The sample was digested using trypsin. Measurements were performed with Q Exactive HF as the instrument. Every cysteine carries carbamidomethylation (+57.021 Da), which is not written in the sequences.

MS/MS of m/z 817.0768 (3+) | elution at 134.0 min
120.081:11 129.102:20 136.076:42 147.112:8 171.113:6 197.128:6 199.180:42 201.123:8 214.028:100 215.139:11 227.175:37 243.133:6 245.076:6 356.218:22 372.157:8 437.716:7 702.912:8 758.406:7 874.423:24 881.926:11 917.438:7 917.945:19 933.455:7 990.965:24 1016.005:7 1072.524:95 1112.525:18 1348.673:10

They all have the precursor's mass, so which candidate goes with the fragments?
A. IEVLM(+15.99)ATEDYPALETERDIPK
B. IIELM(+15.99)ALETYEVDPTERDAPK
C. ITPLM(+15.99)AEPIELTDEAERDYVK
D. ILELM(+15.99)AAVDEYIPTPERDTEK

Answer: D

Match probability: 99%
Ions assigned:
  1072.52 y9
  136.08 imm Y
  199.18 a2
  227.18 b2
  990.97 y17(2+)
  874.42 y7
  356.22 b3
  129.10 y1-18
  881.93 y15(2+)
  215.14 int(LE-28)
  1348.67 y11
  147.11 y1
  917.44 y16(2+)
  758.41 b7
  437.72 y7(2+)
  171.11 int(AV)
  245.08 int(DE)
  243.13 int(LE)